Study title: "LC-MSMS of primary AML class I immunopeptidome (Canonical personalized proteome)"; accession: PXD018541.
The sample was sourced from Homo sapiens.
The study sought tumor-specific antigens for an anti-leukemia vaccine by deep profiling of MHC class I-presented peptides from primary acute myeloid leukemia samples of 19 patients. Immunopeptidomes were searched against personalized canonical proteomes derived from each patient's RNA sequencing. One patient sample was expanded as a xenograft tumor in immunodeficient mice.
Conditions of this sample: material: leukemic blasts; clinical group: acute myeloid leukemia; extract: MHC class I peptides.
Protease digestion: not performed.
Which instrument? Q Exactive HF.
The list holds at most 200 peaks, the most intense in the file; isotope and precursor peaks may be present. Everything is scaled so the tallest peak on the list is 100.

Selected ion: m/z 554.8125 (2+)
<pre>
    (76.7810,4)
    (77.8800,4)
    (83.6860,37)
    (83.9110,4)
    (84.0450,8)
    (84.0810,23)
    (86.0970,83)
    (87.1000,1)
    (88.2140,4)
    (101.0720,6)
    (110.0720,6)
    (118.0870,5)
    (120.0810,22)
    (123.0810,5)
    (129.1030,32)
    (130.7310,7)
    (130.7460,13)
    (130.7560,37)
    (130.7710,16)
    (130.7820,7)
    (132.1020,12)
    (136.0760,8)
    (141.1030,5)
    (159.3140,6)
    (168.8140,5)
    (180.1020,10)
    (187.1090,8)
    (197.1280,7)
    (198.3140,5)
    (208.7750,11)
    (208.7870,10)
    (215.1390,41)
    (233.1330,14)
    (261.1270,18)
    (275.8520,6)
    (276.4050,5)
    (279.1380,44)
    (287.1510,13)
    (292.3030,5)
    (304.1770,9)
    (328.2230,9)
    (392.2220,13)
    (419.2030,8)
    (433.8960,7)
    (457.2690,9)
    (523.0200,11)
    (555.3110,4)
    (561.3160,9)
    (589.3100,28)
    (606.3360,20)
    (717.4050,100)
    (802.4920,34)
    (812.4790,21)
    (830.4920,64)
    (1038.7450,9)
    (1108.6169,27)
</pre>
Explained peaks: 132.10 -> y1; 279.14 -> y2; 392.22 -> y3; 304.18 -> b2; 419.20 -> b3; 589.31 -> b5; 717.41 -> b6; 830.49 -> b7; 215.14 -> y2-CH4SO; 261.13 -> y2-H2O; 328.22 -> y3-CH4SO; 287.15 -> b2-NH3; 812.48 -> b7-H2O; 561.32 -> a5; 802.49 -> a7; 1108.62 -> parent; 84.08 -> imm K-NH3; 86.10 -> imm L/I; 120.08 -> imm F; 87.10 -> imm L/I isotope
Suggested sequence: FRDGLKLM(+15.99)L (0.99)
Chemical formula: C50H85N13O13S
Theoretical neutral mass: 1107.6111 Da
Intensity explained: 62%
Backbone bonds with an ion: 6 of 8
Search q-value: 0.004